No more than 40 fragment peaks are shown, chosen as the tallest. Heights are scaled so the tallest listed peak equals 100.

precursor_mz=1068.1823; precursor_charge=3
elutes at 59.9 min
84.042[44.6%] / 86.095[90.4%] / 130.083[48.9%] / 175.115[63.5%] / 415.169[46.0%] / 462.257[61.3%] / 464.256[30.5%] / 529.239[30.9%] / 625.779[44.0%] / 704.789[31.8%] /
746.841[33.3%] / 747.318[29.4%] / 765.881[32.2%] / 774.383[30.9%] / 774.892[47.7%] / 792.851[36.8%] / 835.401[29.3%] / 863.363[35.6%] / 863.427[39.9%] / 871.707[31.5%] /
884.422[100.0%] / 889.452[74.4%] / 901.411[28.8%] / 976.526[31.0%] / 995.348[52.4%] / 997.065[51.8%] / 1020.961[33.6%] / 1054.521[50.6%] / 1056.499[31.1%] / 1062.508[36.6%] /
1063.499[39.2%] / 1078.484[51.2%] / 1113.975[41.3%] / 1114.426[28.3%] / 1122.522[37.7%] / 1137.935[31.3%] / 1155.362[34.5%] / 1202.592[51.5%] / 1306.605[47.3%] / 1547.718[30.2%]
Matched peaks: no assignments
Match: unknown
Observed mass: 3201.525 Da

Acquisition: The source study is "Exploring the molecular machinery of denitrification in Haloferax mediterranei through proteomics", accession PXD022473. The sample originates from Haloferax mediterranei ATCC 33500. Recorded for this sample: strain: R-4 (ATCC 33500); material: membrane fraction (detergent micelles); genotype: wild type; treatment: anaerobic with 50 mM nitrate (denitrifying); time: 6 days anaerobic incubation; medium: 20% salt water with 0.5% yeast extract; extract: Triton X-100 solubilised membrane proteins; method: reversed-phase peptide LC, positive ESI QTOF, Auto MS/MS. Digestion protease: trypsin. Which fragmentation method? CID.